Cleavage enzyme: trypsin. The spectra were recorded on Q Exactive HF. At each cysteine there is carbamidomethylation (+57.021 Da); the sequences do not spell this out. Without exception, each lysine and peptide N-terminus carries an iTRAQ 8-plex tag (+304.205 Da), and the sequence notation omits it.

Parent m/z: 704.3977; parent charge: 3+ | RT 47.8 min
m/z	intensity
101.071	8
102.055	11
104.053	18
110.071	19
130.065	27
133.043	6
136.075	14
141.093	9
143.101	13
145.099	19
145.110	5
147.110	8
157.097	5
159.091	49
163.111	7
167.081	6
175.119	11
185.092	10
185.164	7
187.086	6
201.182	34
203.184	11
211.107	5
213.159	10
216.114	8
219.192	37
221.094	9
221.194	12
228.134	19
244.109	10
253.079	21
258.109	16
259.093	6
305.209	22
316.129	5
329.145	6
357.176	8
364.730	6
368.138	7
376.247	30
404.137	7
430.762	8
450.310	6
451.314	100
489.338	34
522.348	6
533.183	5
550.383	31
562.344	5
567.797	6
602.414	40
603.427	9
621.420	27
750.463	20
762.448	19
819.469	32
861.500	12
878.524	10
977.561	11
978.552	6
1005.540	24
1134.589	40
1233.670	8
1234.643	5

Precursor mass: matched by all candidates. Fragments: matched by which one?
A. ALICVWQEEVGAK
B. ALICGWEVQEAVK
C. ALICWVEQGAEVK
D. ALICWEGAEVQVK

Option B.

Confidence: confident
Peak annotations: 101.071 Q immonium, 102.055 E immonium, 133.043 C(cam) immonium, 159.091 W immonium, 216.114 internal GW-CO, 228.134 internal VQ, 244.109 internal GW, 258.109 internal QE, 305.209 intact tag, 316.129 internal WE, 329.145 internal QEA, 357.176 internal EVQ, 376.247 b1, 404.137 internal CGW, 430.762 y5-H2O^2, 451.314 y1, 489.338 b2, 533.183 internal CGWE, 550.383 y2, 602.414 b3, 621.420 y3, 750.463 y4, 762.448 b4, 819.469 b5, 861.500 y5-NH3, 878.524 y5, 1005.540 b6, 1134.589 b7, 1233.670 b8